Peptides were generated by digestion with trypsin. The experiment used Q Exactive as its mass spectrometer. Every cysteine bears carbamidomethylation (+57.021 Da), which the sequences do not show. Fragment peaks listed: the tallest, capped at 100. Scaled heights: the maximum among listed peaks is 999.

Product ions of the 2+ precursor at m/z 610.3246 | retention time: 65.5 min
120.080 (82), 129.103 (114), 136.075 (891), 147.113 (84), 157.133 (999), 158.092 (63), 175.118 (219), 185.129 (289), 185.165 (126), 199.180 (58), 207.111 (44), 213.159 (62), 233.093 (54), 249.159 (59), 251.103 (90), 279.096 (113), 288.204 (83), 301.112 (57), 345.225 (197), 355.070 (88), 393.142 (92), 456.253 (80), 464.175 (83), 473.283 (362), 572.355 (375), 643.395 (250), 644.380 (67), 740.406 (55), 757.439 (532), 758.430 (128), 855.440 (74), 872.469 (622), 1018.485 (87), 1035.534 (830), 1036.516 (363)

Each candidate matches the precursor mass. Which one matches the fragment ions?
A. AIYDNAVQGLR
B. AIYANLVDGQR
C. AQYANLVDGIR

The answer is AIYDNAVQGLR, option A. Matched fragment ions of the b and y series: 10 for A, 4 for B and 3 for C.

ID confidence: firm, 99%
Fragment annotation: 136.075 -> Y immonium, 157.133 -> a(2), 158.092 -> y(1)-NH3, 175.118 -> y(1), 185.129 -> b(2), 288.204 -> y(2), 345.225 -> y(3), 393.142 -> int YDN, 456.253 -> y(4)-NH3, 473.283 -> y(4), 572.355 -> y(5), 643.395 -> y(6), 740.406 -> y(7)-NH3, 757.439 -> y(7), 855.440 -> y(8)-NH3, 872.469 -> y(8), 1018.485 -> y(9)-NH3, 1035.534 -> y(9)